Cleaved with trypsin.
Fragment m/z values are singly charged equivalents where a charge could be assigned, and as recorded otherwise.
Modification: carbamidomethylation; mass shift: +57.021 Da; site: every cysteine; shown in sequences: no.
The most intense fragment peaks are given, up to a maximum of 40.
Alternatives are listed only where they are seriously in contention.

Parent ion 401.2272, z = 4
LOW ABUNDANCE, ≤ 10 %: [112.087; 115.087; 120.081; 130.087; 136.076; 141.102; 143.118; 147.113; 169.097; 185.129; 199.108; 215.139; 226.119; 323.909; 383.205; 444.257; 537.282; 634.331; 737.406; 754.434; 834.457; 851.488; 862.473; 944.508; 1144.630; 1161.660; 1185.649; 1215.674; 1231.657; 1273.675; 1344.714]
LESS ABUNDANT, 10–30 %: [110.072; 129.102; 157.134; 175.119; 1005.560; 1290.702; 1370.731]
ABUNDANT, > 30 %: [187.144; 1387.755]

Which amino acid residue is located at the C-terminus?
Residue: arginine (R).

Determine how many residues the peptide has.
It contains 15 residues.

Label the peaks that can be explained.
imm(R-17) 112.087; y1 175.119; a2 187.144; internal PT 199.108; b2 215.139; internal PER 383.205; y4 444.257; internal PERPG 537.282; internal PERPGP 634.331; y7-17 737.406; y7 754.434; y8-17 834.457; y8 851.488; y10 1005.560; y11-17 1144.630; y11 1161.660; y12-17 1273.675; y12 1290.702; y13-17 1370.731; y13 1387.755

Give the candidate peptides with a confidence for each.
TLPERPGPPGRPTAR [high, 99%]

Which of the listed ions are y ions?
y1, y4, y7, y8, y10, y11, y12 and y13.